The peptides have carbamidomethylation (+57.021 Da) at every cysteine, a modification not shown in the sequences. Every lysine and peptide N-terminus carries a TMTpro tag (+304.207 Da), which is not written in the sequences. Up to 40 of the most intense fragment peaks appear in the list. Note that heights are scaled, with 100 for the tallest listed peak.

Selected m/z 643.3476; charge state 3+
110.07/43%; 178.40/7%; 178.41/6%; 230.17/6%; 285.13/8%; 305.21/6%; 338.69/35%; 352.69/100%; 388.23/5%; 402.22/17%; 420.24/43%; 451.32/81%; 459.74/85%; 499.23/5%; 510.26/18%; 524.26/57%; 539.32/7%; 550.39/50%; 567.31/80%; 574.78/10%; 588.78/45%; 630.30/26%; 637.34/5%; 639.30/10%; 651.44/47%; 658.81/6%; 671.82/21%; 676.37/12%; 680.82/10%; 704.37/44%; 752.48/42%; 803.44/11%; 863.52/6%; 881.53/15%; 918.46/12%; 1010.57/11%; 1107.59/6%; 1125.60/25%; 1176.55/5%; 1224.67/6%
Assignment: DFHVDEQ[Deamidated]TTVK
Confidence: 99%
Monoisotopic mass: 1927.0184 Da | Precursor error: +1.3 ppm | Share of listed intensity explained: 89% | Bond coverage: 10 of 10 | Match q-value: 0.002 | Protein match: Alpha-1-antiproteinase (SERPINA1, P34955) | Protein positions: 229-239
Peak labels:
110.07/43% "imm(H)"; 178.40/7% "n/a"; 178.41/6% "n/a"; 230.17/6% "n/a"; 285.13/8% "int FH"; 305.21/6% "cleaved tag"; 338.69/35% "n/a"; 352.69/100% "b3++"; 388.23/5% "n/a"; 402.22/17% "b4++"; 420.24/43% "b1"; 451.32/81% "y1"; 459.74/85% "b5++"; 499.23/5% "int FHVD"; 510.26/18% "n/a"; 524.26/57% "b6++"; 539.32/7% "a2"; 550.39/50% "y2"; 567.31/80% "b2"; 574.78/10% "n/a"; 588.78/45% "b7++"; 630.30/26% "b8-H2O++"; 637.34/5% "parent-H2O+++"; 639.30/10% "b8++"; 651.44/47% "y3"; 658.81/6% "n/a"; 671.82/21% "n/a"; 676.37/12% "a3"; 680.82/10% "b9-H2O++"; 704.37/44% "b3"; 752.48/42% "y4"; 803.44/11% "b4"; 863.52/6% "y5-H2O"; 881.53/15% "y5"; 918.46/12% "b5"; 1010.57/11% "y6"; 1107.59/6% "y7-H2O"; 1125.60/25% "y7"; 1176.55/5% "b7"; 1224.67/6% "y8"

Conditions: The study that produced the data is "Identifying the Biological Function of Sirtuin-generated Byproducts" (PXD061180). Material from Homo sapiens was analysed. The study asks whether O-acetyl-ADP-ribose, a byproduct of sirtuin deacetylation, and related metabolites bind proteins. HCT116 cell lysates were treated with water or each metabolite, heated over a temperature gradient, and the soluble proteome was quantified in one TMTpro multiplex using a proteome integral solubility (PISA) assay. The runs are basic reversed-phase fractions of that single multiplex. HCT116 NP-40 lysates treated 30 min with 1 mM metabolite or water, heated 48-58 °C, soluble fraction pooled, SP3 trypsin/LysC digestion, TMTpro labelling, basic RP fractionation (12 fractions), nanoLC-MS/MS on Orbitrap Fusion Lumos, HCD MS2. Proteins were cut into peptides with trypsin. MS instrument: Orbitrap Fusion Lumos | fragmentation: HCD.